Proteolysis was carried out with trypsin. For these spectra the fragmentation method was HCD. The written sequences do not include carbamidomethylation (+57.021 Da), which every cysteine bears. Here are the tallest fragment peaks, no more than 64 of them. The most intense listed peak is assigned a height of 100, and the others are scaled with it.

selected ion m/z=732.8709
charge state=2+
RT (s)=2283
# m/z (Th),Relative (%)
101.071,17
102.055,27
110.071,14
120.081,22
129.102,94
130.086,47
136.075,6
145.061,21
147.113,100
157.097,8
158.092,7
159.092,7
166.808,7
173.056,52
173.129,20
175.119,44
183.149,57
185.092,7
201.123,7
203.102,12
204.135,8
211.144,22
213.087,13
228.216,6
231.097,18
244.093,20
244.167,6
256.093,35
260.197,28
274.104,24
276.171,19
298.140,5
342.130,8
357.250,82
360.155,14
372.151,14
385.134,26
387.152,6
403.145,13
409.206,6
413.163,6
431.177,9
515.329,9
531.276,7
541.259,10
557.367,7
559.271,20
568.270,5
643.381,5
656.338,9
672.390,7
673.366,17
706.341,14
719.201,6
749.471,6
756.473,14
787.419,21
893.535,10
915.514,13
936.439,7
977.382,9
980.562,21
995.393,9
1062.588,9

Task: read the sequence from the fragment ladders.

The precursor at m/z 732.8709, charge 2+, has a neutral mass of 1463.727 Da.

y-ion ladder, read starting at the C-terminus, from H2O plus a proton (19.018):
y1 147.113: +128.095 = K
y2 260.197: +113.084 = L/I
y3 357.250: +97.053 = P
y5 557.367: +200.117 = a gap that could be L/I + S, or T + V
y6 672.390: +115.023 = D
y7 787.419: +115.029 = D
y8 915.514: +128.095 = K
y9 1062.588: +147.074 = F
Mass difference, last y ion to MH+: 402.15 = unidentified residues

The b ladder begins at 1.007 (a proton) and is read from the N-terminus:
b? 173.056: +172.049 = a gap that could be D + G
b? 274.104: +101.048 = T
b? 403.145: +129.041 = E
b? 995.393: +592.248 = unidentified residues

The complement of y 557.367 lies 87.02 from b 995.393: S
The complement of y 357.250 lies 113.10 from b 995.393: L/I

Together the steps give <gap 172.049>TEFKDDSLPLK, with each open stretch written as its mass. Any L could be I.

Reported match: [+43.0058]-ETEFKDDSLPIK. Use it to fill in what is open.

The gap of 172.049 is [+43.0058]-E, calculated 172.048.
Total: 1463.714 Da calculated, 1463.727 Da from the precursor.

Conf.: firm, 99%
What each peak is:
m/z 102.055: imm. E
m/z 120.081: imm. F
m/z 129.102: y(1)-H2O
m/z 130.086: y(1)-NH3
m/z 145.061: a(1)
m/z 147.113: y(1)
m/z 173.056: b(1)
m/z 173.129: SL-CO internal
m/z 183.149: LP-CO internal
m/z 201.123: SL internal
m/z 203.102: TE-CO internal
m/z 211.144: LP internal
m/z 213.087: TE-H2O internal
m/z 231.097: TE internal
m/z 256.093: b(2)-H2O
m/z 260.197: y(2)
m/z 274.104: b(2)
m/z 276.171: FK internal
m/z 357.250: y(3)
m/z 385.134: b(3)-H2O
m/z 403.145: b(3)
m/z 431.177: DDSL internal
m/z 557.367: y(5)
m/z 672.390: y(6)
m/z 787.419: y(7)
m/z 915.514: y(8)
m/z 977.382: b(8)-H2O
m/z 995.393: b(8)
m/z 1062.588: y(9)